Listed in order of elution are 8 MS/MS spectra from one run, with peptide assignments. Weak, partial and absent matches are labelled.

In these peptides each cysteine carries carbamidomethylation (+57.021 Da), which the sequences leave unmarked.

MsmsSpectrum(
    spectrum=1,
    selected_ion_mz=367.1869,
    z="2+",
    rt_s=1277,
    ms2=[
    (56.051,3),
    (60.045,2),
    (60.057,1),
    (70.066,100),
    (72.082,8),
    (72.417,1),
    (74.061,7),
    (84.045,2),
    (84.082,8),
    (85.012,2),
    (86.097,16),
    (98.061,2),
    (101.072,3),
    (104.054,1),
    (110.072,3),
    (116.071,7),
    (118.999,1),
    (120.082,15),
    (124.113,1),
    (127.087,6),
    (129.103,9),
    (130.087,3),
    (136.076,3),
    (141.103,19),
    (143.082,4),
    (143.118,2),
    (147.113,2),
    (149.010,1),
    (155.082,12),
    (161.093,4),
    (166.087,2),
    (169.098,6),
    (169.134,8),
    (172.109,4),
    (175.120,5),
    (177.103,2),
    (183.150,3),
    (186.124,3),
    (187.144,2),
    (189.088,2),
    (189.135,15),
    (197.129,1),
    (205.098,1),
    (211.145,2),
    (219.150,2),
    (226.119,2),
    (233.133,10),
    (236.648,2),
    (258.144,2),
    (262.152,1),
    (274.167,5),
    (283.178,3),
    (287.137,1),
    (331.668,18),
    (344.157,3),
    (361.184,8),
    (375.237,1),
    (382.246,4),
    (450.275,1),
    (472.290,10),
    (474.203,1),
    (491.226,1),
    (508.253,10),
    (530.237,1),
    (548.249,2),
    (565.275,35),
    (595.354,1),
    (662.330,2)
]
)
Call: APGFGDR[+14.0157] [fairly confident, 85%]
PTMs: methylation on R7; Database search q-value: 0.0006
Ion assignments:
70.066  immonium P
565.275  y5
141.103  a2
331.668  y6(2+)
120.082  immonium F
189.135  y1
155.082  int. PG
508.253  y4
361.184  y3
169.098  b2
127.087  int. PG-CO
172.109  y1-NH3
344.157  y3-NH3
177.103  int. GF-CO
548.249  y5-NH3
662.330  y6
226.119  b3
205.098  int. GF
474.203  int. PGFGD
491.226  y4-NH3
287.137  y2-NH3

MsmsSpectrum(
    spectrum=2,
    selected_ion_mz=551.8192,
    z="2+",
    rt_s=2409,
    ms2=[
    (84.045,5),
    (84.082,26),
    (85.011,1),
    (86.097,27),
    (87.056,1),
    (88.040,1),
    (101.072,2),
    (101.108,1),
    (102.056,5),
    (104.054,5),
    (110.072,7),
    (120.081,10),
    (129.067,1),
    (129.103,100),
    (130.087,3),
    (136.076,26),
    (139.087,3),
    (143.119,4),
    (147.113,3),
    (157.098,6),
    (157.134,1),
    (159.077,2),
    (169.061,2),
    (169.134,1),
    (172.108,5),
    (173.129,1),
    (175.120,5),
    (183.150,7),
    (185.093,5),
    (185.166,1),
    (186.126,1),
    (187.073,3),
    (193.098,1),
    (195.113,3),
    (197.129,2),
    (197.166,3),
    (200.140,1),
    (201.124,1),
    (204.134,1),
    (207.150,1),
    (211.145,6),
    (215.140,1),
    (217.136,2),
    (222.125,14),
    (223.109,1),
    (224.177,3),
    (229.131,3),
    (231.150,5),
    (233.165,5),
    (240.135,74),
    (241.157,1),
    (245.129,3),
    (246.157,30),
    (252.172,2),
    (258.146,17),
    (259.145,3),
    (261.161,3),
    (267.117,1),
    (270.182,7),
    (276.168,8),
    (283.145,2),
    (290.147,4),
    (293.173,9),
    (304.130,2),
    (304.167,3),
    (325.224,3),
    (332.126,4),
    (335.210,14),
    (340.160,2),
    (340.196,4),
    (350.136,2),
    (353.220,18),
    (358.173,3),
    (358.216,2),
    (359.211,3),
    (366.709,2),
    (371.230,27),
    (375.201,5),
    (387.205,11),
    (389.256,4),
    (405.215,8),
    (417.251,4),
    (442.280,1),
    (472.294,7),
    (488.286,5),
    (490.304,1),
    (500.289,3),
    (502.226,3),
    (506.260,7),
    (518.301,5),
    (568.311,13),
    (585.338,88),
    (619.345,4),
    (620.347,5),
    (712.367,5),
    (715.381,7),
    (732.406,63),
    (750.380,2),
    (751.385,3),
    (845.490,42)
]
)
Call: EKIFPIEGR[+14.0157] [leaning, 75%]
Ion assignments:
585.338  y5
240.135  b2-H2O
732.406  y6
845.490  y7
246.157  y2
86.097  immonium L/I
371.230  b3
84.082  immonium K-NH3
353.220  b3-H2O
258.146  b2
568.311  y5-NH3
120.081  immonium F
293.173  y5(2+)
715.381  y6-NH3
183.150  int. PI-CO
211.145  int. PI
233.165  int. IF-CO
84.045  immonium E-H2O
102.056  a1
488.286  y4
172.108  y1-NH3
375.201  y3
518.301  b4
389.256  int. KIF
187.073  int. EG
245.129  int. FP
500.289  b4-H2O
358.173  y3-NH3
229.131  y2-NH3
261.161  int. IF
217.136  int. FP-CO
159.077  int. EG-CO
169.061  int. EG-H2O
358.216  int. IFP
366.709  y6(2+)
101.108  immonium K
490.304  a4

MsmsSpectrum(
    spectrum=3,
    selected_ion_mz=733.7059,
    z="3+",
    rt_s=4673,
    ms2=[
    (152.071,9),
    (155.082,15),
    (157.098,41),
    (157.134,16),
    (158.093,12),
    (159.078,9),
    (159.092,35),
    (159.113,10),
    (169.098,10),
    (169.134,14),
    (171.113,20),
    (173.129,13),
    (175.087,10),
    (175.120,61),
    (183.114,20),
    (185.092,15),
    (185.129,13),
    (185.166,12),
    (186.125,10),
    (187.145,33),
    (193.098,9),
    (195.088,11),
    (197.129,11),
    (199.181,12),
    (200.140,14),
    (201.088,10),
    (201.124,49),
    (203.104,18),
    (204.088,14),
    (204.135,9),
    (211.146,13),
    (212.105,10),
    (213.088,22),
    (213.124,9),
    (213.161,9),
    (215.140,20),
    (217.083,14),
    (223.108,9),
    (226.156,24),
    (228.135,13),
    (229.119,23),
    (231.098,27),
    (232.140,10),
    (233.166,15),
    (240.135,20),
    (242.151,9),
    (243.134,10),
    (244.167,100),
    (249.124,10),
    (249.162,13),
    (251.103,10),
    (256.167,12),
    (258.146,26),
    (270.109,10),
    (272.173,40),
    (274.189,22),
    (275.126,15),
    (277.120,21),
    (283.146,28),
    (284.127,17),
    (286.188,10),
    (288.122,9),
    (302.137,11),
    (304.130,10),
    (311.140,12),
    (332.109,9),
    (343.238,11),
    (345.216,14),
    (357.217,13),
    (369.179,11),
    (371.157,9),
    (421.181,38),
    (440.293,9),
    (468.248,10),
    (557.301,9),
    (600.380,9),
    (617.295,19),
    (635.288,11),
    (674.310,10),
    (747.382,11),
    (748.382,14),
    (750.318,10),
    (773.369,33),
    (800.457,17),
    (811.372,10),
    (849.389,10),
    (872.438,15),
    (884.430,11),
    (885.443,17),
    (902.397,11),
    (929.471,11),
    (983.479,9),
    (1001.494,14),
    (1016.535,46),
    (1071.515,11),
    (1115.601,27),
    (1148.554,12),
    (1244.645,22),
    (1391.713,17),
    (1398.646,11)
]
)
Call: VGVTEASYFEVSEAEKEVPK with an M+1 precursor [confident, 99%]
PTMs: none; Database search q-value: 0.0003; Protein's organism: Kuenenia stuttgartiensis
Ion assignments:
244.167  y2
1016.535  y9
157.098  b2
1115.601  y10
258.146  int. GVT
226.156  y2-H2O
1244.645  y11
240.135  int. GVT-H2O
1391.713  y12
284.127  int. TEA-H2O
800.457  y7
357.217  b4
256.167  b3
302.137  int. TEA
1398.646  b13
343.238  y3
270.109  int. EAS-H2O
468.248  b5-H2O
288.122  int. EAS
600.380  y5
557.301  b6

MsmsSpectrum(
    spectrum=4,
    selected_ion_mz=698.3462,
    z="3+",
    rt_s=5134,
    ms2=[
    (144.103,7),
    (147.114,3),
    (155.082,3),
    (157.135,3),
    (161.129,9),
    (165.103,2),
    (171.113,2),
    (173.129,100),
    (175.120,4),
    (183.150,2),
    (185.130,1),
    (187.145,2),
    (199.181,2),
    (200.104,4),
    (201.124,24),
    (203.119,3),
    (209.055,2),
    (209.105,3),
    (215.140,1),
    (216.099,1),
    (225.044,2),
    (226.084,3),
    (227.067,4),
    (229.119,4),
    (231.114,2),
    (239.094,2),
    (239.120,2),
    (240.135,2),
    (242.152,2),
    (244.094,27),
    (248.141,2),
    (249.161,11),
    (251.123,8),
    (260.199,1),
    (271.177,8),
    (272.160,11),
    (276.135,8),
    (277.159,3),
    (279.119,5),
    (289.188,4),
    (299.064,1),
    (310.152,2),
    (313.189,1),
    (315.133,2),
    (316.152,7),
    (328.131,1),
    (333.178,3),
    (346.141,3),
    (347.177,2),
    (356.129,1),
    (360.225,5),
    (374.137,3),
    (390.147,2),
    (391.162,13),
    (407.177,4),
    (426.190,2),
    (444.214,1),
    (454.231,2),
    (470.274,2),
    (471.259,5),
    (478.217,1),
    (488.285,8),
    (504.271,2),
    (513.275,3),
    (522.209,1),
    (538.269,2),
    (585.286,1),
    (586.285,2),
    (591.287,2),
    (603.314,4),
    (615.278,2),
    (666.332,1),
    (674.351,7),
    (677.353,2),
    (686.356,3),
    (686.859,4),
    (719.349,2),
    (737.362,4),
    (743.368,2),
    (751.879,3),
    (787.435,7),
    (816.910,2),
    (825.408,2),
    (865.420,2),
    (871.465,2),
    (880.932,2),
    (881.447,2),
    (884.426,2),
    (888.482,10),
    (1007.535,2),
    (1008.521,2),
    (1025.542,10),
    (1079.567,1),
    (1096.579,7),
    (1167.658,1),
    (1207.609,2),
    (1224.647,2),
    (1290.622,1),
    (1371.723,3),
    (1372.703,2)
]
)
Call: unknown

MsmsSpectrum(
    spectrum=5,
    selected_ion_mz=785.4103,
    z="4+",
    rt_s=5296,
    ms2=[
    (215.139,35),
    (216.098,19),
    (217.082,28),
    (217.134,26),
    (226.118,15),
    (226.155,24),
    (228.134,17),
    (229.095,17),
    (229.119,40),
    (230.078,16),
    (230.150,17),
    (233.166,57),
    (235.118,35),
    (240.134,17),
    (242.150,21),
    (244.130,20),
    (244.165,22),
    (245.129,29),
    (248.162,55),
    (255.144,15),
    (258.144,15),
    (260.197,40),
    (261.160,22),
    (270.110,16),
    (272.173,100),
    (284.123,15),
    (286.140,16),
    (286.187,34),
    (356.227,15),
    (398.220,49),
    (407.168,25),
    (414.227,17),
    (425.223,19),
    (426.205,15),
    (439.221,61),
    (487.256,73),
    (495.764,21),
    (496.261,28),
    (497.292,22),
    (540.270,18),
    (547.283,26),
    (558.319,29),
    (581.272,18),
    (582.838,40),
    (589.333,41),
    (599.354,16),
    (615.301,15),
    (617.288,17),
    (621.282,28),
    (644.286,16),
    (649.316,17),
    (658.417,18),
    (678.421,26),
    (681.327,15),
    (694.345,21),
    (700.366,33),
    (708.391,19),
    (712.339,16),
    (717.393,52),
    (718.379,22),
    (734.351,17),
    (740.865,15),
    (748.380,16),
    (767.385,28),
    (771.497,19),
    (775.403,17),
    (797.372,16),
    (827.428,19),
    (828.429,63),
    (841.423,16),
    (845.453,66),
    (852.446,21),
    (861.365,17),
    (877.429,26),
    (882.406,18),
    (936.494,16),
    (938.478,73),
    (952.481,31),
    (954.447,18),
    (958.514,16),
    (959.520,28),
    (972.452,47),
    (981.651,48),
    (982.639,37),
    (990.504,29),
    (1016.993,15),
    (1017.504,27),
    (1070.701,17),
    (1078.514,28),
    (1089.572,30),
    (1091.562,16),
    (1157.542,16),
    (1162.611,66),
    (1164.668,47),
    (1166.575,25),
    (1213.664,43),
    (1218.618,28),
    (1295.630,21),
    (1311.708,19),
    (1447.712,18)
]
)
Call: IFHVHNELVELDKEVNDFLQQNNITK with an M+2 precursor [tentative, 55%]; IFHVHNELVELDKEVN[+0.9840]DFLQQNNITK with an M+1 precursor [tentative, 45%]
A deamidated peptide is hard to tell from a heavier isotope of the unmodified one.
Protein's organism: Kuenenia stuttgartiensis
Ion assignments, taking the likeliest candidate:
487.256  b8-NH3(2+)
845.453  y7
828.429  y7-NH3
439.221  b7(2+)
233.166  a2
248.162  y2
717.393  y6
398.220  b3
589.333  y5
700.366  y6-NH3
1089.572  b9
990.504  b8
496.261  b8(2+) 13C
1218.618  b10
877.429  b7
497.292  b4
261.160  b2
495.764  b8(2+)
852.446  b14(2+)
827.428  y7-H2O
414.227  y7-H2O(2+)
230.150  y2-H2O
748.380  b6

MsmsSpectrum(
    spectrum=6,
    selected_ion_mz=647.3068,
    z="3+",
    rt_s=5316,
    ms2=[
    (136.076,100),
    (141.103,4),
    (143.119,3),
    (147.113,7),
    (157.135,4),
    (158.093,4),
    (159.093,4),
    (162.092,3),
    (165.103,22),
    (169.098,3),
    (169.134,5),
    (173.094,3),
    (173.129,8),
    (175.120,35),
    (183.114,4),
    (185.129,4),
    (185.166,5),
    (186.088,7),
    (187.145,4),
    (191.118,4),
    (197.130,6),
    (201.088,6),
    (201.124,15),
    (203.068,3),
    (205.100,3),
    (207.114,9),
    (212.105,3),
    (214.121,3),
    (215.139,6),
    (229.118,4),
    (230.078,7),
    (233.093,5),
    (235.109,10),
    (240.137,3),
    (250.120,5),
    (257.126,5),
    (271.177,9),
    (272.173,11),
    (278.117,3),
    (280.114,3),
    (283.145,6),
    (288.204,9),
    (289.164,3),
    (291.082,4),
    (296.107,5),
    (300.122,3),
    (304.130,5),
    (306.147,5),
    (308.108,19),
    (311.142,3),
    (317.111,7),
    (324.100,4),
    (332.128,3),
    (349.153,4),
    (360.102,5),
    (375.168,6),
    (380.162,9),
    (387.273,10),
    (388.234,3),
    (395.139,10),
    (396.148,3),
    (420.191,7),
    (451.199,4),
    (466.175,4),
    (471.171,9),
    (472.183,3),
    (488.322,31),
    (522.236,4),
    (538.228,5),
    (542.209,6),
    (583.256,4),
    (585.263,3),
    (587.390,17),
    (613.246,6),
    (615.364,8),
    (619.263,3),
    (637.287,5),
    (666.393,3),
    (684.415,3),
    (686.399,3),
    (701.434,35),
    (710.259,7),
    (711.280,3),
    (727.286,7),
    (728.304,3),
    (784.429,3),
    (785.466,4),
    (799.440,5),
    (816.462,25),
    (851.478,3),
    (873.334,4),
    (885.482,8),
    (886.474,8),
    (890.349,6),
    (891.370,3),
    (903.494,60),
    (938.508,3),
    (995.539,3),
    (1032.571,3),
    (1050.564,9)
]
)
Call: FCYAANYFSN[+0.9840]NVTVIR [confident, 98%]
PTMs: deamidation on N10; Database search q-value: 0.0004
Ion assignments:
136.076  immonium Y
903.494  y8
701.434  y6
175.120  y1
488.322  y4
816.462  y7
308.108  b2
587.390  y5
201.124  int. VT
395.139  int. CYA
235.109  int. YA
387.273  y3
1050.564  y9
288.204  y2
207.114  int. YA-CO
271.177  y2-NH3
471.171  b3
885.482  y8-H2O
173.129  int. VT-CO
886.474  y8-NH3
727.286  b6
317.111  int. SN[+0.9840]N
710.259  b6-NH3
186.088  int. AN
230.078  int. N[+0.9840]N
420.191  int. YAAN
542.209  b4
890.349  b7
283.145  int. YF-CO
613.246  b5
799.440  y7-NH3
250.120  int. NY-CO
257.126  int. AAN
306.147  int. YAA
158.093  y1-NH3
183.114  int. VT-H2O
466.175  int. CYAA
349.153  int. ANY
873.334  b7-NH3
278.117  int. NY
280.114  a2
214.121  int. NV
311.142  int. YF
203.068  int. SN[+0.9840]

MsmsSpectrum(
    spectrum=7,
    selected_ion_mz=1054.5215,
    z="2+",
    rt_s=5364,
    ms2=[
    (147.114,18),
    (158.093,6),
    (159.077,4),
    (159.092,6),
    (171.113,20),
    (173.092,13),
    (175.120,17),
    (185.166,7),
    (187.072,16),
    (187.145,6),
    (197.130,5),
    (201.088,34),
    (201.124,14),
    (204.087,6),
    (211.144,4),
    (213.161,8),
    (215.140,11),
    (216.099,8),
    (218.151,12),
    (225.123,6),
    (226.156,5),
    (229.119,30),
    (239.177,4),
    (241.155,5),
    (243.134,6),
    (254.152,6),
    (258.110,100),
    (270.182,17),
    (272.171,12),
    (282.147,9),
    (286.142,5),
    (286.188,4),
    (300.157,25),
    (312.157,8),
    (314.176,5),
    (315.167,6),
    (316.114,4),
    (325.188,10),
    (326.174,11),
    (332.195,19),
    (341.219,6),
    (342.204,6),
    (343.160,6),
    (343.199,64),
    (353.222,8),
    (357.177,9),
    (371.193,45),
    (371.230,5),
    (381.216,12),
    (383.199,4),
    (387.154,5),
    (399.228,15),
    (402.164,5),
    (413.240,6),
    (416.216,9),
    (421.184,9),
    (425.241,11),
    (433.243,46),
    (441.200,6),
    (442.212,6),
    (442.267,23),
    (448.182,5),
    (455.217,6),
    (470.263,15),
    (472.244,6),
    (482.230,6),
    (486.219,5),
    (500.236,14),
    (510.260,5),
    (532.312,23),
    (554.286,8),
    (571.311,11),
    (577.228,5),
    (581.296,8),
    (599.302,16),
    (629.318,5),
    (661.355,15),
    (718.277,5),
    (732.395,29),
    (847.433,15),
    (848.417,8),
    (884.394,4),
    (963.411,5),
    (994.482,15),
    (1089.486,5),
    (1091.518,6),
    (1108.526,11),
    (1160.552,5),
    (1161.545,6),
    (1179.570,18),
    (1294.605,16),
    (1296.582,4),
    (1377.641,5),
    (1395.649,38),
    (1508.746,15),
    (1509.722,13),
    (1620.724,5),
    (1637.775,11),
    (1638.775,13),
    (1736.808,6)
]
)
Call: AEGLVEITDANFDAEVTNAK with an M+1 precursor [confident, 99%]
PTMs: none; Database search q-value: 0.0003; Protein's organism: Kuenenia stuttgartiensis
Ion assignments:
258.110  b3
343.199  a4
433.243  y4
371.193  b4
1395.649  y13
201.088  b2
229.119  int. VE
732.395  y7
300.157  int. EGL
532.312  y5
442.267  a5
171.113  int. GL
332.195  y3
1179.570  y11
147.114  y1
270.182  int. GLV
187.072  int. EG
599.302  b6
1294.605  y12
399.228  int. EGLV
661.355  y6
470.263  b5
994.482  y9
1508.746  y14
201.124  y2-NH3
173.092  a2
1638.775  y15 13C
218.151  y2
215.140  int. IT
571.311  a6
1637.775  y15
1108.526  y10
416.216  y4-NH3
282.147  int. EGL-H2O
216.099  int. TN
581.296  b6-H2O
213.161  int. LV
185.166  int. LV-CO
187.145  int. IT-CO
315.167  y3-NH3
225.123  int. EI-H2O
243.134  int. EI
342.204  int. LVE
197.130  int. IT-H2O
448.182  int. DANF
1377.641  y13-H2O
402.164  int. TDAN
159.077  int. EG-CO
316.114  int. DAE

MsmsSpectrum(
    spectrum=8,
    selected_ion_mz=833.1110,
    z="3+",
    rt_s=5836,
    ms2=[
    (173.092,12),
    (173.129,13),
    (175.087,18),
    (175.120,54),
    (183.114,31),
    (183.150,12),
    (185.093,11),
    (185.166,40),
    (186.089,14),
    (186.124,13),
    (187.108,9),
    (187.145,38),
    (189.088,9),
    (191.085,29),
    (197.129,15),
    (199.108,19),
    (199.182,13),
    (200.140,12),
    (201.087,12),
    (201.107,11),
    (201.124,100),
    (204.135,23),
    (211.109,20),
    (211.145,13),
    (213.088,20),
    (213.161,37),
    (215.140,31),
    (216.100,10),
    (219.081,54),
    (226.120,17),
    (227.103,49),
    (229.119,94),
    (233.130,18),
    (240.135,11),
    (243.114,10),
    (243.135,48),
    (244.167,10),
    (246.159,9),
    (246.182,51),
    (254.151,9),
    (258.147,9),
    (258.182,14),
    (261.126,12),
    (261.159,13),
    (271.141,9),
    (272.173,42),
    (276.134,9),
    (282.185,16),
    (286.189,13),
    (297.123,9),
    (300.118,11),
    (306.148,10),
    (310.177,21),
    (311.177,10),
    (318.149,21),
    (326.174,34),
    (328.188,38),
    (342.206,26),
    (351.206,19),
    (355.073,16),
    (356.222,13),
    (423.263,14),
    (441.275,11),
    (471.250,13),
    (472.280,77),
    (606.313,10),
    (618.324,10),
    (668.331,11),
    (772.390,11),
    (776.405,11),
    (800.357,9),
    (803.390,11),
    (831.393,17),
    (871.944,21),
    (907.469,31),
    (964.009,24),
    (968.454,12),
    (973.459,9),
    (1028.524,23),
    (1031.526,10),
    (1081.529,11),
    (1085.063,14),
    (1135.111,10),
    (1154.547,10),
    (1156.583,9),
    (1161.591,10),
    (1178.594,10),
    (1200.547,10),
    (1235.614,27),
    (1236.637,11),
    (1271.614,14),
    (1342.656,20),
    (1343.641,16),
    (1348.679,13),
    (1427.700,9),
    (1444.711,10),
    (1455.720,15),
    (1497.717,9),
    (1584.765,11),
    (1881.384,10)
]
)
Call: EVVLELAAQVGGIREEAMEPEVK with an M+1 precursor [confident, 99%]
PTMs: none; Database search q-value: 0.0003; Protein's organism: Kuenenia stuttgartiensis
Ion assignments:
201.124  a2
229.119  b2
472.280  y4
246.182  y2
328.188  b3
326.174  int. PEV
907.469  y17(2+)
342.206  int. VLE
964.009  y18(2+)
1028.524  y19(2+)
871.944  y16(2+)
310.177  b3-H2O
211.109  b2-H2O
1085.063  y20(2+)
423.263  b4-H2O
356.222  int. LEL
803.390  y7
441.275  b4
772.390  y14(2+)
1444.711  y13
1200.547  y10-NH3
1427.700  y13-NH3
271.141  int. AAQ

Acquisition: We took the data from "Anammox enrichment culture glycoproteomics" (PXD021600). The study's record names Candidatus Kuenenia stuttgartensis and Candidatus Brocadia sapporoensis. Conditions of this sample: material: enrichment culture biomass. The proteins had been digested by trypsin. Which instrument and fragmentation? Q Exactive and HCD.